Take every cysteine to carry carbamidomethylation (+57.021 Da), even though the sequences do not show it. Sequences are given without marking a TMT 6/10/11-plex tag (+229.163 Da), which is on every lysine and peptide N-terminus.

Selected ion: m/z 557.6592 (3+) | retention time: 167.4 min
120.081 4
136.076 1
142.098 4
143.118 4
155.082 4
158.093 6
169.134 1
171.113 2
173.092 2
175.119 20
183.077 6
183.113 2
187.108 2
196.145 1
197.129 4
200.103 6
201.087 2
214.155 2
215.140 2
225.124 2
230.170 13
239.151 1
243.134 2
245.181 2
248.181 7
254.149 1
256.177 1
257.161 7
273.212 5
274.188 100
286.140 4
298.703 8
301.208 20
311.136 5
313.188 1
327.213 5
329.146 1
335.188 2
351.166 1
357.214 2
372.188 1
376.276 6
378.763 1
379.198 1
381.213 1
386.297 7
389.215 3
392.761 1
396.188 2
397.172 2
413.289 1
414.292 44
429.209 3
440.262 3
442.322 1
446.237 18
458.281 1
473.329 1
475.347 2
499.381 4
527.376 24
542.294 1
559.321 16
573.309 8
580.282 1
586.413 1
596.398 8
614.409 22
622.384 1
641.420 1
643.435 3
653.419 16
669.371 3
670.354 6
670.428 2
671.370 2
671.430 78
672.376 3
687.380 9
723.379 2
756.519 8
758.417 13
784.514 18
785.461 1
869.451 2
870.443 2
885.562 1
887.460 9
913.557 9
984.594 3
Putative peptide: ALISGIEAQLGDVR, probability 99%
PTMs: only the fixed ones; Error: -0.5 ppm; Bonds covered: 13 of 13; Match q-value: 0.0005; Protein match: Keratin, type I cytoskeletal 19 (KRT19, P08727); Protein positions: 340-353; Protein's organism: Homo sapiens; Termini: one end was not made by the enzyme; Stretches of unproven order: none
Marked peaks: GI-CO internal = 143.118, y1-NH3 = 158.093, GI internal = 171.113, EA-CO internal = 173.092, y1 = 175.119, EA-H2O internal = 183.077, AQ internal = 200.103, EA internal = 201.087, IE-CO internal = 215.140, IE-H2O internal = 225.124, intact tag = 230.170, IE internal = 243.134, y2-H2O = 256.177, y2-NH3 = 257.161, a1 = 273.212, y2 = 274.188, LGD internal = 286.140, b1 = 301.208, EAQ-H2O internal = 311.136, AQL internal = 313.188, EAQ internal = 329.146, y6-H2O++ = 335.188, y3-NH3 = 372.188, a2 = 386.297, y3 = 389.215, b2 = 414.292, y4-NH3 = 429.209, y4 = 446.237, a3 = 499.381, b3 = 527.376, y5-NH3 = 542.294, y5 = 559.321, a4 = 586.413, b4-H2O = 596.398, b4 = 614.409, a5 = 643.435, b5-H2O = 653.419, y6-H2O = 669.371, y6-NH3 = 670.354, b5 = 671.430, y6 = 687.380, a6 = 756.519, y7 = 758.417, b6 = 784.514, y8-H2O = 869.451, a7 = 885.562, y8 = 887.460, b7 = 913.557, b8 = 984.594

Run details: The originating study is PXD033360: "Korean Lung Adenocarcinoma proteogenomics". Sample: Homo sapiens. Conditions of this sample: material: lung tissue; clinical group: never-smoker lung adenocarcinoma without EGFR or ALK alteration; extract: tryptic peptides, high-pH reversed-phase fraction, global proteome; fraction: 8. Enzyme: trypsin. Spectra were acquired by HCD fragmentation; the instrument was Q Exactive.